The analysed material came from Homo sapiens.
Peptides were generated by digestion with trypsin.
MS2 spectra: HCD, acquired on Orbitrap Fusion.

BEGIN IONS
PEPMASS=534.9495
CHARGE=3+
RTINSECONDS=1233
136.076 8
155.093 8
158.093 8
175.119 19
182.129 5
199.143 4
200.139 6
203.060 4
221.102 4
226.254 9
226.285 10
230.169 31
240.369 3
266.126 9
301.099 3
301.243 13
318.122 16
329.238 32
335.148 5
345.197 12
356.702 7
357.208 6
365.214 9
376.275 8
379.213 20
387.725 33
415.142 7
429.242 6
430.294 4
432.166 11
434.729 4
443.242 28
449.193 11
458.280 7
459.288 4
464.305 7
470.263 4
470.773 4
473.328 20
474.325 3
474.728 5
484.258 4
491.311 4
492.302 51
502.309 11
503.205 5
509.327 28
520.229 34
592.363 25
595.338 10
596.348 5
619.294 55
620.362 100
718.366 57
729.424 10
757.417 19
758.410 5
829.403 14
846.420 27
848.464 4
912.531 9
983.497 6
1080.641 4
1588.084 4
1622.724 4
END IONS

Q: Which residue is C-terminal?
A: R, arginine.

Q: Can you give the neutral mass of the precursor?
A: 1601.827 Da, found by subtracting 1.00728 from the m/z and multiplying the difference by 3.

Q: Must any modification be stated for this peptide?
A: Yes, a TMT 6/10/11-plex tag on the N-terminus and carbamidomethylation on C10.

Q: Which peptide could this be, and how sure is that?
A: [+229.1629]-VYQHQVVANC[+57.0215]R
Estimated confidence: near certain, 99%

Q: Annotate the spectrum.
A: 136.076 (immonium Y), 158.093 (y1-NH3), 175.119 (y1), 199.143 (int. VV), 230.169 (intact tag), 266.126 (int. QH), 301.243 (a1), 318.122 (y2-NH3), 329.238 (b1), 335.148 (y2), 379.213 (b4^2+), 432.166 (y3-NH3), 434.729 (b5-NH3^2+), 443.242 (b5^2+), 449.193 (y3), 464.305 (a2), 484.258 (b6-NH3^2+), 492.302 (b2), 503.205 (y4-NH3), 520.229 (y4), 592.363 (a3), 619.294 (y5), 620.362 (b3), 718.366 (y6), 729.424 (a4), 757.417 (b4), 829.403 (y7-NH3), 846.420 (y7)

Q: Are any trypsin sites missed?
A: No missed cleavages.

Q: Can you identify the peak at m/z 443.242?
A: It is b5^2+ at m/z 443.242: the first 5 residues (VYQHQ), charge 2+.